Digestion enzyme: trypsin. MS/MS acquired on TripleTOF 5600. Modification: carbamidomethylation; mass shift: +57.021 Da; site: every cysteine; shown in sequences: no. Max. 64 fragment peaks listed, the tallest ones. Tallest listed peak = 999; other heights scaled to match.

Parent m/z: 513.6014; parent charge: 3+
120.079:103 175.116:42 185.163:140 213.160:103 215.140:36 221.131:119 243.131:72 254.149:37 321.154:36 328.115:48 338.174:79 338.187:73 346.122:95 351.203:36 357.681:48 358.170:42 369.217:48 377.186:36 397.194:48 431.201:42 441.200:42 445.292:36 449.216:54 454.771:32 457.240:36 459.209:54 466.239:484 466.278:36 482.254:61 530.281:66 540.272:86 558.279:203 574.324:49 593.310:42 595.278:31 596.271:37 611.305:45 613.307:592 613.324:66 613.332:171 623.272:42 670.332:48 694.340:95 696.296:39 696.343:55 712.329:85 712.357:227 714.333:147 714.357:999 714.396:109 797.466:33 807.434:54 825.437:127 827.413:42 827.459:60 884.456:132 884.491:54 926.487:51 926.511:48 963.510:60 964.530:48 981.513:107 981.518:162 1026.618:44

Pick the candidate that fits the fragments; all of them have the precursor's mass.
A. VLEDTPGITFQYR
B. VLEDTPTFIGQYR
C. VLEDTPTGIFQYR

The answer is VLEDTPGITFQYR, option A. b and y ions matched to peaks: 13 for A, 7 for B and 9 for C.

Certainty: 0.99
Peak identities:
714.357,y(5)
613.307,y(4)
466.239,y(3)
712.357,b(7)
558.279,b(5)
185.163,a(2)
884.456,y(7)
825.437,b(8)
981.513,y(8)
213.160,b(2)
120.079,imm F
346.122,int. EDT
694.340,b(7)-18
540.272,b(5)-18
338.187,y(2)
530.281,a(5)
482.254,y(8)-18^2+
963.510,y(8)-18
696.343,y(5)-18
807.434,b(8)-18
449.216,y(3)-17
459.209,int. LEDT
926.487,b(9)
328.115,int. EDT-18
357.681,y(5)^2+
175.116,y(1)
596.271,y(4)-17
215.140,int. IT
321.154,y(2)-17